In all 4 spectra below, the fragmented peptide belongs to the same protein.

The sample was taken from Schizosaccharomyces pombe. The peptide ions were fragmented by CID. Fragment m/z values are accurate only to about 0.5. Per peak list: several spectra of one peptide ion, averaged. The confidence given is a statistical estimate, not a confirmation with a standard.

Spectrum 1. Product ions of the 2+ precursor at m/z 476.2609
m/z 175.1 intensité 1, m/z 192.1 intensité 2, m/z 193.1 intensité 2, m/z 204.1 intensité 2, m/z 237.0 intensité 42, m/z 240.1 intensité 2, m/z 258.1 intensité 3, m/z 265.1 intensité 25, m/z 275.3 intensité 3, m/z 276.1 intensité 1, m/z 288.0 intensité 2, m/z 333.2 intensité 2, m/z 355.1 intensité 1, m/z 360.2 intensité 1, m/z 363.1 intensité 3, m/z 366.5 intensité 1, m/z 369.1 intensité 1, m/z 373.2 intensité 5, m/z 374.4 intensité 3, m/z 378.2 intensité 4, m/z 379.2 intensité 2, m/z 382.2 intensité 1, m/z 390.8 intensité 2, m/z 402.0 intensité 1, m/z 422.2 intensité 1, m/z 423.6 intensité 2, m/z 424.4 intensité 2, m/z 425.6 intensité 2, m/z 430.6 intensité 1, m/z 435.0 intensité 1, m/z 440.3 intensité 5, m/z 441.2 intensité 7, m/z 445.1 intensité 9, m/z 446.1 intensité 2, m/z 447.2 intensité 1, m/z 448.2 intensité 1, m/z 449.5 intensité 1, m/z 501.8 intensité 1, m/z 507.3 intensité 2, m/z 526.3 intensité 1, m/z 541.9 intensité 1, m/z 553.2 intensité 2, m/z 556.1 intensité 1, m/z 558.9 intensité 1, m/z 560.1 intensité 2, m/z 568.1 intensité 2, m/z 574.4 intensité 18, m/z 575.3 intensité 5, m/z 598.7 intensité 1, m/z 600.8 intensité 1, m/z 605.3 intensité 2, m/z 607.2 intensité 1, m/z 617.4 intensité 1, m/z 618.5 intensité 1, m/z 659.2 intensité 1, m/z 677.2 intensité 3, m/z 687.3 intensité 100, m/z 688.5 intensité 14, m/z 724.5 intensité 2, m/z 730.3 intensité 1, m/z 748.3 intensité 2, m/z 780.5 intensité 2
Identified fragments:
y(3)	275.3
y(5)	445.1
y(6)	574.4
y(7)	687.3
b(2)	265.1
b(3)	378.2
b(4)	507.3
b(6)	677.2
b(7)	748.3
y(3)-NH3	258.1
a(2)	237.0
y(5) 13C	446.1
y(6) 13C	575.3
Ranked matches:
  TYLEAVAGK: very high

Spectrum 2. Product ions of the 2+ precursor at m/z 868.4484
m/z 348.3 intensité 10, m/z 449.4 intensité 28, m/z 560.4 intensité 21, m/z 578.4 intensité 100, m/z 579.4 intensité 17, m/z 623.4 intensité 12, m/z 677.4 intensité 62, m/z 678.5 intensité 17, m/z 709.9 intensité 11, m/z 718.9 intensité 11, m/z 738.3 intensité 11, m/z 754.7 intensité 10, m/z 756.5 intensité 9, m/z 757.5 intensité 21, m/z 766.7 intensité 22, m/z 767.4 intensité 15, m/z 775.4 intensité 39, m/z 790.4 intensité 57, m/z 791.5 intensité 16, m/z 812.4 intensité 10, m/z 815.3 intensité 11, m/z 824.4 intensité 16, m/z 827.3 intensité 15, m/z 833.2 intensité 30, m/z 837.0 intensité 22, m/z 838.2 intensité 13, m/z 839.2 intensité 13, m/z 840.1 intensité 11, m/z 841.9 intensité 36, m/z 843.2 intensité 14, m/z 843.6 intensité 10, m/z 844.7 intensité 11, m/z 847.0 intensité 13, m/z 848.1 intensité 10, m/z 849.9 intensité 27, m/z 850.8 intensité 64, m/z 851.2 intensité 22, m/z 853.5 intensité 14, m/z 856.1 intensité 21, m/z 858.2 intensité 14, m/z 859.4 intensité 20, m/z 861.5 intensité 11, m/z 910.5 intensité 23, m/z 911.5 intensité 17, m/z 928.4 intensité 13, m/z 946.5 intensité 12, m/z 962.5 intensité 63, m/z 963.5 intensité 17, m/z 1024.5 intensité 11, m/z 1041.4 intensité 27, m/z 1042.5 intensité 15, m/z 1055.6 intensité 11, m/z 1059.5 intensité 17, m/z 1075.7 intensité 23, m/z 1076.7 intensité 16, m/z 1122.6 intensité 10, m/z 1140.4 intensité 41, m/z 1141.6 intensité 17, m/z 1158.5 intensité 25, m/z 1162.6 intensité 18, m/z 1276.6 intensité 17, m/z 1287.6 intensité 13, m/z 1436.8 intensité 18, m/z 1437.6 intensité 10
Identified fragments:
y(3)	348.3
y(4)	449.4
y(5)	578.4
y(6)	677.4
y(7)	790.4
y(8)	861.5
y(9)	962.5
y(10)	1075.7
y(11)	1162.6
y(12)	1276.6
y(13)	1436.8
y(13)++	718.9
y(14)++	775.4
b(9)	946.5
b(10)	1059.5
b(11)	1158.5
b(12)	1287.6
b(7)-H2O	756.5
b(7)-NH3	757.5
b(9)-H2O	928.4
parent-H2O++	859.4
y(5) 13C	579.4
y(6) 13C	678.5
y(7) 13C	791.5
y(9) 13C	963.5
y(10) 13C	1076.7
Ranked matches:
  SVIC(+57.02)NSLTALVETNSK: very high

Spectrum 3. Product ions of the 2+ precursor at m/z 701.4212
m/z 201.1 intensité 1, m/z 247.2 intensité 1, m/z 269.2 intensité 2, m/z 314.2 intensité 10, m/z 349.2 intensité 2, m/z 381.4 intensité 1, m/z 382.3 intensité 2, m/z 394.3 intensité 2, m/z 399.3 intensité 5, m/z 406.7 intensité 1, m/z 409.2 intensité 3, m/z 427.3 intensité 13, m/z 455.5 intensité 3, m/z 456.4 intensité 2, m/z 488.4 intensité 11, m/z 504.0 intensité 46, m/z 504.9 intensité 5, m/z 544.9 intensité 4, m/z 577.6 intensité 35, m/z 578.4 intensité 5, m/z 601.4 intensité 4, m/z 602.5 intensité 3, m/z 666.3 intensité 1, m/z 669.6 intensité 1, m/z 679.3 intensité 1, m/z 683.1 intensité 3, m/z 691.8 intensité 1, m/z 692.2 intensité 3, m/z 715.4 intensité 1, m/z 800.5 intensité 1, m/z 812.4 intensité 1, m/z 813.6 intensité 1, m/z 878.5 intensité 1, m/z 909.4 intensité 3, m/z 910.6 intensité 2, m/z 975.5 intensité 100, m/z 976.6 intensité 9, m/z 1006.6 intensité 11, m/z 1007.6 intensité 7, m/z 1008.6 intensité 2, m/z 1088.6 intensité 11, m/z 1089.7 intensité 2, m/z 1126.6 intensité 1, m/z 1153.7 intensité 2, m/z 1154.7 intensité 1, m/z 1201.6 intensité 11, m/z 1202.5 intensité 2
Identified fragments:
y(8)	975.5
y(9)	1088.6
y(9)++	544.9
y(10)	1201.6
y(10)++	601.4
b(3)	314.2
b(4)	427.3
b(7)	800.5
b(4)-H2O	409.2
a(4)	399.3
y(4) or y(8)++	488.4
y(8) 13C	976.6
y(9) 13C	1089.7
y(10) 13C	1202.5
Ranked matches:
  TVLLPYLNVLEK: very high

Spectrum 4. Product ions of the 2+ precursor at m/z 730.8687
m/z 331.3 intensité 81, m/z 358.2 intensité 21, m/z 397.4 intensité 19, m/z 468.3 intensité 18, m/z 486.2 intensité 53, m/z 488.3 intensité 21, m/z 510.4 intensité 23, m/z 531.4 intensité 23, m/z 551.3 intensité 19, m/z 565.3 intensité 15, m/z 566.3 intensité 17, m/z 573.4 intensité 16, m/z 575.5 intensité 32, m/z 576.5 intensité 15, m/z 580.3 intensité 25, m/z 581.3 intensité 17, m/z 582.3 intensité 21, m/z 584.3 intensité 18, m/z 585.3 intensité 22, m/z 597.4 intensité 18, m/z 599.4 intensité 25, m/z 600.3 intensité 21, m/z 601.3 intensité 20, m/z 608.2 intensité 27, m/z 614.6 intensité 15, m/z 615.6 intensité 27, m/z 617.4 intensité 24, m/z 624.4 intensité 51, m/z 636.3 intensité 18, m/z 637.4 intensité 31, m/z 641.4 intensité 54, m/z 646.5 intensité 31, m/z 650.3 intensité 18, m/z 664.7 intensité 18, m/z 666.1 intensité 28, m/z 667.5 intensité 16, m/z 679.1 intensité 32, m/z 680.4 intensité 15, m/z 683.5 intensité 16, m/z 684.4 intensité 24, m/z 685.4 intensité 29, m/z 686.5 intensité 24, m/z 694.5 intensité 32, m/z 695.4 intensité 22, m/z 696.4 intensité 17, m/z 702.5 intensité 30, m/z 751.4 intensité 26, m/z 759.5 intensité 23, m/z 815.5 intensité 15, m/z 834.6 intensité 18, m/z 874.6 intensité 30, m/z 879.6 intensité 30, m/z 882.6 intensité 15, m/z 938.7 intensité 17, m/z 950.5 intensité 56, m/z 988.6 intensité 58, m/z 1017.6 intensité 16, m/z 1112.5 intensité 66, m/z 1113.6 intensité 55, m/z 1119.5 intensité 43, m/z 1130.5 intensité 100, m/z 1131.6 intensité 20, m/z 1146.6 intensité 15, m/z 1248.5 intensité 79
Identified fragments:
y(3)	331.3
y(5)	531.4
y(6)	646.5
y(7)	759.5
y(8)	874.6
y(9)	988.6
y(10)	1119.5
y(11)	1248.5
b(6)	702.5
b(7)	815.5
b(9)	1017.6
b(10)	1130.5
b(6)-H2O	684.4
b(6)-NH3	685.4
b(10) 13C	1131.6
Ranked matches:
  VIEMNDLDSIPSK: very high

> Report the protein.
Putative ribosomal RNA-processing protein 12 (rrp12, Q9C0X8).

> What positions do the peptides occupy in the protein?
TVLLPYLNVLEK (111-122), VIEMNDLDSIPSK (495-507), SVICNSLTALVETNSK (554-569), TYLEAVAGK (1102-1110).

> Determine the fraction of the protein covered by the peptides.
Of 1163 residues, they cover 50 (4%).